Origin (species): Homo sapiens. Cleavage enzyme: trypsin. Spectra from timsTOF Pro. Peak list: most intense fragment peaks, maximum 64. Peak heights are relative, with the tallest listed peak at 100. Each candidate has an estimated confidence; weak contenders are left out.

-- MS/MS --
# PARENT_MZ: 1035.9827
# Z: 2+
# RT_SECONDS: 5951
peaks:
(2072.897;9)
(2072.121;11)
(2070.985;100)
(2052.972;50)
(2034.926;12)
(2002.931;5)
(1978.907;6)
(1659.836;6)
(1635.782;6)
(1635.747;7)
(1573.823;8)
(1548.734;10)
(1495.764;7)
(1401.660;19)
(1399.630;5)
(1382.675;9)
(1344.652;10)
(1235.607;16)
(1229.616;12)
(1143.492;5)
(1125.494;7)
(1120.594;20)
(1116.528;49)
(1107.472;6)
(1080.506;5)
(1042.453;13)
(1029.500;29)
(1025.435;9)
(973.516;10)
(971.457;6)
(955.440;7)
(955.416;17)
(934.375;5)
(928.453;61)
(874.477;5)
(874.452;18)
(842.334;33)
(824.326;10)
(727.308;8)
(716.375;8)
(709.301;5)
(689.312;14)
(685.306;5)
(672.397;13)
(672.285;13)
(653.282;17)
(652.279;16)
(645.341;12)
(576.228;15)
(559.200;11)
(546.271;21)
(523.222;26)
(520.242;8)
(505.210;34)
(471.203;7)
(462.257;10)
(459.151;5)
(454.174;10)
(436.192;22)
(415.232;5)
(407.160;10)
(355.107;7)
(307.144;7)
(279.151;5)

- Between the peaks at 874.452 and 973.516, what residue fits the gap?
  Gap of 99.064 observed, consistent with residue mass 99.068 for valine (V).

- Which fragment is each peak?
  459.151 is b3-H2O, 462.257 is y4, 559.200 is b4-NH3, 576.228 is b4, 672.285 is b5-NH3, 672.397 is y6, 689.312 is b5, 874.452 is y8, 934.375 is b7-NH3, 973.516 is y9, 1120.594 is y10, 1235.607 is y11, 1382.675 is y12, 1495.764 is y13, 2070.985 is prec

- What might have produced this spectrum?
  QC[+71.0371]C[+71.0371]VLFDFVSDPLSDLK, probability 0.90

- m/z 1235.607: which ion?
  mz=1235.607; ion=y11; description=the last 11 residues (DFVSDPLSDLK), charge 1+

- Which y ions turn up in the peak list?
  y4, y6, y8, y9, y10, y11, y12 and y13.

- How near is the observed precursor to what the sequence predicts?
  Theory gives m/z 1035.9974; the error is then -14.2 ppm.